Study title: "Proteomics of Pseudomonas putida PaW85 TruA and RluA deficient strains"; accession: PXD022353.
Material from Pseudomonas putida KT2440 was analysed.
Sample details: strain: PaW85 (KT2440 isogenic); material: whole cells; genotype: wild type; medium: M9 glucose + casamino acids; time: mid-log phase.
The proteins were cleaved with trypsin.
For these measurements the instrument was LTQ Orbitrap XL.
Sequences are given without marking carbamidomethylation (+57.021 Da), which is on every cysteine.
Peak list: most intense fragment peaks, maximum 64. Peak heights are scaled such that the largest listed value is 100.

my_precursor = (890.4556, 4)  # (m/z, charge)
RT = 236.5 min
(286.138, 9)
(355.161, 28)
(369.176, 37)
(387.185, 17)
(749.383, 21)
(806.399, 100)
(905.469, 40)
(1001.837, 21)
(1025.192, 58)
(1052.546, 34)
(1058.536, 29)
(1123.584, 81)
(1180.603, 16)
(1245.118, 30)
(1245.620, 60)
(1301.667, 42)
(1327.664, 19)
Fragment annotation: 749.383 is y7 | 806.399 is y8 | 905.469 is y9 | 1052.546 is y10 | 1123.584 is y11 | 1327.664 is y13 | 1180.603 is y23^2 | 1245.118 is y24^2 | 1301.667 is y25^2 | 1025.192 is y30^3 | 286.138 is b3 | 387.185 is b4 | 369.176 is b4-18 | 1245.620 is b25-17^2
Leading candidate: LDGTVADATLLEDGFLKTDAGKGFAFVGPAFTDAK
Certainty: 0.90
Modifications: none; Chemical formula: C162H248N38O52; Monoisotopic mass: 3557.7930 Da; Matched intensity: 88%; Backbone bonds with an ion: 12 of 34; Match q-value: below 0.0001; Source protein: Lysine / arginine / ornithine ABC transporter-periplasmic binding protein (argT, Q88EH7); Location: 175-209; Species: Pseudomonas putida; Measured neutral mass: 3557.793 Da